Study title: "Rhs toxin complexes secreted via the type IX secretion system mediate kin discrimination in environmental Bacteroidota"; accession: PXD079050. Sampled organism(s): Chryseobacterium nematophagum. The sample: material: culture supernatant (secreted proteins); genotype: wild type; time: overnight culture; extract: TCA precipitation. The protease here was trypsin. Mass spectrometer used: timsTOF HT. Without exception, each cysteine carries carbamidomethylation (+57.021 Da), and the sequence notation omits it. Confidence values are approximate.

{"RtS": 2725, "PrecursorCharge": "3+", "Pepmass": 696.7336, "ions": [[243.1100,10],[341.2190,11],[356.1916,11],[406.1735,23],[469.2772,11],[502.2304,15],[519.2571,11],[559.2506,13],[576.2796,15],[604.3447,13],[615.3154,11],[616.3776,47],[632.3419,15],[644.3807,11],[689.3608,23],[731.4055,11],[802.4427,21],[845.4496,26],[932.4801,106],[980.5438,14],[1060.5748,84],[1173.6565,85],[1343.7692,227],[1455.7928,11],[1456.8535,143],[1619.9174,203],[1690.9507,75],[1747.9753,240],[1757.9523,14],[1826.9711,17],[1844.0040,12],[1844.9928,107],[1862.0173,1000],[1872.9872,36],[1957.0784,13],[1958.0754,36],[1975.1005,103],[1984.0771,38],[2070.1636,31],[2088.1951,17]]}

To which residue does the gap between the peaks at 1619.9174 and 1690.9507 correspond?
A difference of 71.0333 is observed; it matches alanine (A), residue mass 71.0371.

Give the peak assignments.
616.3776 y5; 731.4055 y6 +D; 845.4496 y7 +N; 932.4801 y8 +S; 1060.5748 y9 +K; 1173.6565 y10 +L; 1343.7692 y12 +GI; 1456.8535 y13 +I; 1619.9174 y14 +Y; 1690.9507 y15 +A; 1747.9753 y16 +G; 1862.0173 y17 +N; 1975.1005 y18 +I; 341.2190 b3 +LIN; 469.2772 b5 +GA; 632.3419 b6 +Y; 802.4427 b8 +IG; 1844.0040 y17-H2O; 1844.9928 y17-NH3; 1957.0784 y18-H2O; 1958.0754 y18-NH3; 615.3154 b6-NH3; 1455.7928 b14-NH3; 604.3447 a6; 2088.1951 precursor; 243.1100 int NGA; 356.1916 int INGA; 406.1735 int NGAY

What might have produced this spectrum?
LINGAYIGILKSNDQTIVR (confident, 99%)

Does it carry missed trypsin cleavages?
After K11; 1 in total.

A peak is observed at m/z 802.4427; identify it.
What appears at m/z 802.4427 is b8, namely the first 8 residues (LINGAYIG), charge 1+.

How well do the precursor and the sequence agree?
+2.4 ppm, based on a calculated m/z of 696.7319.